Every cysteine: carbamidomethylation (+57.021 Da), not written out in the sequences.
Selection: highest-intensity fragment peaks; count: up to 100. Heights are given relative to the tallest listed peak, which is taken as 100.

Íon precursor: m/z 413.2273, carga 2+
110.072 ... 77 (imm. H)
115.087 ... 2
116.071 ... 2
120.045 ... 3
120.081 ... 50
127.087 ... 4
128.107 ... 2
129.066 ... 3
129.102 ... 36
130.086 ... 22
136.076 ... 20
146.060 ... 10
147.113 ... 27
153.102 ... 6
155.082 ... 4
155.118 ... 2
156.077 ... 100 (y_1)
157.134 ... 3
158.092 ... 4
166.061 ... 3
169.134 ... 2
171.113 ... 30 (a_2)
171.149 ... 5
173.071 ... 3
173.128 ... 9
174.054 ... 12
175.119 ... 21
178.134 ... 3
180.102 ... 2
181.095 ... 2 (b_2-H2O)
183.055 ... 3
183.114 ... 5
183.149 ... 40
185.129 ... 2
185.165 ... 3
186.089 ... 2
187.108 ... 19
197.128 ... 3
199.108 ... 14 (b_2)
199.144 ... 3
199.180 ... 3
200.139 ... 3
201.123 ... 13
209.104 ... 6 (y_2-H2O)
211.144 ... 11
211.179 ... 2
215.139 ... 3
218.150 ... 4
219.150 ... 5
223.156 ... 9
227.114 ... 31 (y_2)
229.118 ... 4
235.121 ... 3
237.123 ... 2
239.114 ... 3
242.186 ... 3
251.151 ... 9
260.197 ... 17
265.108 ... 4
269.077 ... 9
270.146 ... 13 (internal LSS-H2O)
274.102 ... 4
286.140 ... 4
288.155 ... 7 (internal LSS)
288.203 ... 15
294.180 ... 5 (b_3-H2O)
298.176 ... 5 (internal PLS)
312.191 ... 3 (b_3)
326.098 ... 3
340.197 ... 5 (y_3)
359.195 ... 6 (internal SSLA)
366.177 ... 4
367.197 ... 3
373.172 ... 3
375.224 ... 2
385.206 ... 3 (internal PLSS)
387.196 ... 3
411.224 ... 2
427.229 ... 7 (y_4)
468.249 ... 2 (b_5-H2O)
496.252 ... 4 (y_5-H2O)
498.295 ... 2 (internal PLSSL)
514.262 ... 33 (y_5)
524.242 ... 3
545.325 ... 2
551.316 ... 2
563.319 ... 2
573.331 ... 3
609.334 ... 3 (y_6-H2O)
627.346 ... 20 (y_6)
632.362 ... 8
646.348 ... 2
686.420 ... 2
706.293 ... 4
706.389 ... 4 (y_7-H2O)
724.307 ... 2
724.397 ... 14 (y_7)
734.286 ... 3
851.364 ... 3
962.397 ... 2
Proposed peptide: TPLSSLAH, probability 99%
Modified residues: none | Theoretical neutral mass: 824.4392 Da | Share of listed intensity explained: 43% | Bonds covered: 7 of 7 | Observed mass: 824.440 Da | Order taken from the database: none

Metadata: The study's record names Spodoptera frugiperda and Trichoplusia ni. Experimental condition: strain: Sf21; material: cells; extract: tryptic peptides, high pH reversed-phase prefractionated; method: MaxQuant Andromeda peak list, HCD FTMS. Protein digestion was performed with trypsin. Peaks come from MaxQuant's processed lists, in which most multiply charged fragments are given as 1+.